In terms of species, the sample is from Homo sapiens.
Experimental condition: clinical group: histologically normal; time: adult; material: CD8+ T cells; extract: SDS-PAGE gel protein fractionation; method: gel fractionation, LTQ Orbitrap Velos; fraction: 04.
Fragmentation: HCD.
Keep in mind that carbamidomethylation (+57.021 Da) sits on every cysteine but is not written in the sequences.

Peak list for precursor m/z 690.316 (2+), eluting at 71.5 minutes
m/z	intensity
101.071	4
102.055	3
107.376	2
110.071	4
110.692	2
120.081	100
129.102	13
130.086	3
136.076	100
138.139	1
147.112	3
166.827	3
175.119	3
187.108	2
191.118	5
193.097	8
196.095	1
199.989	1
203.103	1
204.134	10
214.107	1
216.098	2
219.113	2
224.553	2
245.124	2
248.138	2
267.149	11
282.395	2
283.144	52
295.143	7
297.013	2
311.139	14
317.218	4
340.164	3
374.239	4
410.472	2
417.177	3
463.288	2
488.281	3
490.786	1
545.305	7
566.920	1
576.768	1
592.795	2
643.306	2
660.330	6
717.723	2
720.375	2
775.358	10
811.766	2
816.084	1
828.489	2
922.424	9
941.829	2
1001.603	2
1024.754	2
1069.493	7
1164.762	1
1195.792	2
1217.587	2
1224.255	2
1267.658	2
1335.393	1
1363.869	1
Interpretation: YFFFDDGNGLKG [very strong, 99%]
Modified residues: none; Intensity explained: 76%; Bonds covered: 9 of 11; Organism: Homo sapiens; Order not shown by the fragments: Y1-F2, K11-G12
Marked peaks:
120.081,imm(F)
136.076,imm(Y)
283.144,a2
311.139,b2
267.149,internal FF-CO
204.134,y2
775.358,y8
922.424,y9
1069.493,y10
545.305,y6
295.143,internal FF
660.330,y7
317.218,y3
374.239,y4
488.281,y5
187.108,y2-NH3
643.306,y7-NH3